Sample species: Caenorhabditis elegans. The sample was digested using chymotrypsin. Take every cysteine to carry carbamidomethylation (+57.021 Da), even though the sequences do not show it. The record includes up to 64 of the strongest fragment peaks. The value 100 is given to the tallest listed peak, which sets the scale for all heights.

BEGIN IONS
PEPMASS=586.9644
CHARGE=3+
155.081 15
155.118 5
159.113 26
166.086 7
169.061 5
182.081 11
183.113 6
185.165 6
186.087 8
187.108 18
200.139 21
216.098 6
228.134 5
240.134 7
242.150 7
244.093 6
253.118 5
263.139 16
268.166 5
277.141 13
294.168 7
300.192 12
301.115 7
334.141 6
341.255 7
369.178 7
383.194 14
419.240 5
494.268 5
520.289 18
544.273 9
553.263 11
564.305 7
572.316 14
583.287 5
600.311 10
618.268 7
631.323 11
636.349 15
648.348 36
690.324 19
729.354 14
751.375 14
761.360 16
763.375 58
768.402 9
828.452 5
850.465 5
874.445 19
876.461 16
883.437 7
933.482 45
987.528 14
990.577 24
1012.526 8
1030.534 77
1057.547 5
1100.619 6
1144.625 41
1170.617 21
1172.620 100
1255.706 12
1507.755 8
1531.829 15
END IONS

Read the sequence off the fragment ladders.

In neutral form, the 3+ precursor at m/z 586.9644 has a mass of 1757.871 Da.

y series, read from the C-terminus, beginning at water plus a proton (19.018):
y1 166.086: +147.068 = F
y2 263.139: +97.053 = P
y3 419.240: +156.101 = R
y4 520.289: +101.049 = T
y5 648.348: +128.059 = Q
y6 763.375: +115.027 = D
y7 876.461: +113.086 = L/I
y8 933.482: +57.021 = G
y9 1030.534: +97.052 = P
From the last y ion up to MH+: 728.34 = a gap (residues unknown)

b series, read from the N-terminus, starting from a proton (1.007):
b2 186.087: +185.080 = maybe A + N, or G + Q; order not shown
b? 600.311: +414.224 = a gap (residues unknown)
b? 729.354: +129.043 = E
b? 883.437: +154.083 = maybe G + P; order not shown

Putting the steps together: <185.080><414.224>EPGLDQTRPF. This is not a full sequence. Any L could be I.

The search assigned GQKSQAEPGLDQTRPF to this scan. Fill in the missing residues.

The gap of 185.080 is GQ, calculated 185.080.
The gap of 414.224 is KSQA, calculated 414.223.
Calculated mass 1757.870 Da; observed 1757.871 Da.

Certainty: very strong, 99%
Matched peaks: y1 (166.086) | y2 (263.139) | y3 (419.240) | y4 (520.289) | y5 (648.348) | y6 (763.375) | y7 (876.461) | y8 (933.482) | y9 (1030.534) | b2 (186.087) | b6 (600.311) | b7 (729.354) | b9 (883.437) | y5-NH3 (631.323) | y9-H2O (1012.526) | b2-NH3 (169.061) | b6-NH3 (583.287) | a6 (572.316) | internal-PGL (268.166) | internal-PGLD (383.194)